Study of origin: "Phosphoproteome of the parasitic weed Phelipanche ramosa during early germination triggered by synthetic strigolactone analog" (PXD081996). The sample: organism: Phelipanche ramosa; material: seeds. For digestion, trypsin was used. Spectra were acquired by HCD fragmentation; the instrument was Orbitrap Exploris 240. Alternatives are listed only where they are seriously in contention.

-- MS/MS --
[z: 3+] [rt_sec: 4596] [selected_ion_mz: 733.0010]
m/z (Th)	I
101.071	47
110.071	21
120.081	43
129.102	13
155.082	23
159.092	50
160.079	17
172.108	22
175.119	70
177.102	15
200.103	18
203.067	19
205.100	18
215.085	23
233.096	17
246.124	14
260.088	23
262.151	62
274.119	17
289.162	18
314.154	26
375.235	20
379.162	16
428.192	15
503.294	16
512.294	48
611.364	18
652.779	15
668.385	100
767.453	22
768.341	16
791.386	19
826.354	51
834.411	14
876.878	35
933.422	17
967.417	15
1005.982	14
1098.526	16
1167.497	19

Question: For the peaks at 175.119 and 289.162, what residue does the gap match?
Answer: They sit 114.043 apart, and that matches asparagine (N) (residue mass 114.043).

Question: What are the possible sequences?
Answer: {"MTVLTPSYHAESYSPEDNR": "99%"}

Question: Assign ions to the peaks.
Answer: 110.071 (imm H); 175.119 (y1); 205.100 (a2); 215.085 (b2-H2O); 233.096 (b2); 289.162 (y2); 314.154 (b3-H2O); 652.779 (y11++); 826.354 (y14++); 876.878 (y15++); 933.422 (y16++); 967.417 (y8); 1167.497 (y10)

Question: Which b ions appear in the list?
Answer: b2.

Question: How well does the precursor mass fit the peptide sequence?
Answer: Calculated m/z: 733.0004; error: +0.8 ppm.

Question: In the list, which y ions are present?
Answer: y1, y2, y8, y10, y11, y14, y15 and y16.

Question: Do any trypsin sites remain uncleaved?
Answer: No, none.